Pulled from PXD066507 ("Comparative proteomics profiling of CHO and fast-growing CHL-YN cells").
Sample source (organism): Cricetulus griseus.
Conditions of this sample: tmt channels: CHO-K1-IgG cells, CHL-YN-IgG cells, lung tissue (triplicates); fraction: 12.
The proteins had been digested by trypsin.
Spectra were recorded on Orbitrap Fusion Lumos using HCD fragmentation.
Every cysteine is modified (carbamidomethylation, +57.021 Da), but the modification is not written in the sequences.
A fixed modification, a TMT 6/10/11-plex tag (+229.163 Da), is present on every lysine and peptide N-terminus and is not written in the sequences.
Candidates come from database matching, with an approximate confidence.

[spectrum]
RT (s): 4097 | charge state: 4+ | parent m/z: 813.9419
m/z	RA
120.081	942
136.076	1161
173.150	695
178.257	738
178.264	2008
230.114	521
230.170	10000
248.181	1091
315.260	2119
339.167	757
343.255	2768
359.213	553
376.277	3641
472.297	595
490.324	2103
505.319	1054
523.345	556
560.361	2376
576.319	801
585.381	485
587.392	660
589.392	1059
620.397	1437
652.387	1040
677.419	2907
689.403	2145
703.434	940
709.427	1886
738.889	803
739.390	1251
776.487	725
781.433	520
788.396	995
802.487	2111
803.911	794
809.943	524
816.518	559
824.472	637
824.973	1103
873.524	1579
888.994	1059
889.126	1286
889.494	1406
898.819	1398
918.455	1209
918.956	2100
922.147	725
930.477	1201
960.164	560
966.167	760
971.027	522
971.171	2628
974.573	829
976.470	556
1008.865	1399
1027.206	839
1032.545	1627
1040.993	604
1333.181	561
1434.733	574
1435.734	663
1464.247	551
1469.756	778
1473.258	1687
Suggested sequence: IFVGGIKEDTEEYNLRDYFEK, probability 0.99
Chemical formula: C141[13C]12H233N30[15N]3O44
Calculated monoisotopic mass: 3251.7323 Da
Mass error: +1.9 ppm
Matched intensity: 48%
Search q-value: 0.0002
Order taken from the database: E8-D9, T10-E11, Y13-R16, D17-Y18
Peaks accounted for:
F immonium 120.081
Y immonium 136.076
cleaved tag 230.170
a1 315.260
b1 343.255
y1 376.277
b2 490.324
y2 505.319
b7²⁺ 587.392
b3 589.392
y3 652.387
b5 703.434
b9²⁺ 709.427
y9²⁺ 738.889
y9²⁺+i 739.390
b6 816.518
b11²⁺ 824.472
b11²⁺+i 824.973
b12²⁺ 888.994
b12²⁺+i 889.494
y12²⁺ 918.455
y12²⁺+i 918.956
y5 930.477